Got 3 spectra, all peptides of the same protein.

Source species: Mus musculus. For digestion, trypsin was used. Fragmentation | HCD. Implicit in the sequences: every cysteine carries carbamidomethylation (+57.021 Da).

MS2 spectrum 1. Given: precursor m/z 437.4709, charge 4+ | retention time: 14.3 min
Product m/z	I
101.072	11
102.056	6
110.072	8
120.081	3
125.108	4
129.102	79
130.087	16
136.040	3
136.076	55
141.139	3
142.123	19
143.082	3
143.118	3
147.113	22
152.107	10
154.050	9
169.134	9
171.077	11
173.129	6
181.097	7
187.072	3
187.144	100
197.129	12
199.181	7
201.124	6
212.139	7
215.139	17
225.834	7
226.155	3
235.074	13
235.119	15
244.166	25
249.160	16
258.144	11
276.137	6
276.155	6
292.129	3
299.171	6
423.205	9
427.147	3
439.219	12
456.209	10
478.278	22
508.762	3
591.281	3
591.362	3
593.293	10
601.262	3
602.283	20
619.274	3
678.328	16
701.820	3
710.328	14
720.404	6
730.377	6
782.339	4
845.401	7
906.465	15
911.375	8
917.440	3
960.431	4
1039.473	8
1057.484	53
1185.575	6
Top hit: LTLSM(+15.99)KPDDKYYEK
Confidence: 0.99
Matched peaks: 147.11 [y1] | 276.16 [y2] | 439.22 [y3] | 602.28 [y4] | 730.38 [y5] | 845.40 [y6] | 423.21 [y6^2] | 960.43 [y7] | 1057.48 [y8] | 1185.58 [y9] | 593.29 [y9^2] | 710.33 [y11^2] | 215.14 [b2] | 129.10 [y1-H2O] | 130.09 [y1-NH3] | 258.14 [y2-H2O] | 1039.47 [y8-H2O] | 678.33 [y11-CH4SO^2] | 701.82 [y11-NH3^2] | 197.13 [b2-H2O] | 187.14 [a2] | 173.13 [int(LS-CO)] | 201.12 [int(LS)] | 226.16 [int(KP)] | 235.07 [int(SM(+15.99))] | 276.14 [int(M(+15.99)K)] | 456.21 [int(KPDD)] | 619.27 [int(PDDKY)] | 782.34 [int(PDDKYY)] | 102.06 [imm E] | 136.08 [imm Y]

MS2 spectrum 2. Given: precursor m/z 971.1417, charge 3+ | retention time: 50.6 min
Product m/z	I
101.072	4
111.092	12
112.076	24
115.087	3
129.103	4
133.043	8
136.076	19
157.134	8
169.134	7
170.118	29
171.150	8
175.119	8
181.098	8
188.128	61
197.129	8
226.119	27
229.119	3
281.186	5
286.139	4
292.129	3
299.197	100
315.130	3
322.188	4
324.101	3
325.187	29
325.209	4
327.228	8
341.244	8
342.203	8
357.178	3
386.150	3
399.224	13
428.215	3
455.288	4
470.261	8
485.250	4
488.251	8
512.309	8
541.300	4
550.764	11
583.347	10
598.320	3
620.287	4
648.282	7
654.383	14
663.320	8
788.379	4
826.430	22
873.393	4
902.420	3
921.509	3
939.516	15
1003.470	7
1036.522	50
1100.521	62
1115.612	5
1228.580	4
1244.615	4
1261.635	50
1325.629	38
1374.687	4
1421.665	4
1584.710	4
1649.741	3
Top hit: LDIGLAAGDIPVQYCPQPTNGM(+15.99)VYFR
Confidence: 0.99
Matched peaks: 175.12 [y1] | 322.19 [y2] | 485.25 [y3] | 788.38 [y6] | 902.42 [y7] | 1003.47 [y8] | 1100.52 [y9] | 550.76 [y9^2] | 1228.58 [y10] | 1325.63 [y11] | 663.32 [y11^2] | 229.12 [b2] | 342.20 [b3] | 399.22 [b4] | 512.31 [b5] | 583.35 [b6] | 654.38 [b7] | 826.43 [b9] | 939.52 [b10] | 1036.52 [y9-CH4SO] | 1261.64 [y11-CH4SO] | 1421.67 [y12-CH4SO] | 921.51 [b10-H2O] | 286.14 [int(DIG)] | 315.13 [int(AAGD)] | 325.19 [int(PVQ)] | 357.18 [int(AGDI)] | 386.15 [int(CPQ)] | 488.25 [int(PVQY)] | 648.28 [int(PVQYC)] | 101.07 [imm Q] | 133.04 [imm C(cam)] | 136.08 [imm Y]

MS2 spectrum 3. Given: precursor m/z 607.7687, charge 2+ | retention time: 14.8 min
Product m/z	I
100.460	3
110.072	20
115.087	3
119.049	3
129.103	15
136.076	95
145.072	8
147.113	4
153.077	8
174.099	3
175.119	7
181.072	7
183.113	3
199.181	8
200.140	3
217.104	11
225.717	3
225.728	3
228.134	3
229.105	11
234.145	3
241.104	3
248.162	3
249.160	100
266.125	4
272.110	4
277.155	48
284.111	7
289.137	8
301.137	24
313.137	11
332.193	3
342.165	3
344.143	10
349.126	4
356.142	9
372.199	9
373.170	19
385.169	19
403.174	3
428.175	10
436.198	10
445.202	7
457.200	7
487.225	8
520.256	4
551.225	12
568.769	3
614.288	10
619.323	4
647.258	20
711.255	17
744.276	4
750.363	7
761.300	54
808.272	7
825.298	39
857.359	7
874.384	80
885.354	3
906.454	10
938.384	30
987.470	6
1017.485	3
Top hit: YLLNCDNM(+15.99)R
Confidence: 0.99
Matched peaks: 175.12 [y1] | 436.20 [y3] | 551.23 [y4] | 711.26 [y5] | 825.30 [y6] | 938.38 [y7] | 277.16 [b2] | 372.20 [y3-CH4SO] | 487.23 [y4-CH4SO] | 647.26 [y5-CH4SO] | 761.30 [y6-CH4SO] | 808.27 [y6-NH3] | 874.38 [y7-CH4SO] | 987.47 [y8-CH4SO] | 249.16 [a2] | 200.14 [int(LN-CO)] | 228.13 [int(LN)] | 136.08 [imm Y]

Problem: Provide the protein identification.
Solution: Presequence protease, mitochondrial (Pitrm1, Q8K411).

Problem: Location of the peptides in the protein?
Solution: LTLSMKPDDKYYEK (500-513), LDIGLAAGDIPVQYCPQPTNGMVYFR (574-599), YLLNCDNMR (771-779).

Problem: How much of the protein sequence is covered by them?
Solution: Sequence coverage is 5% (49 of 1036 residues).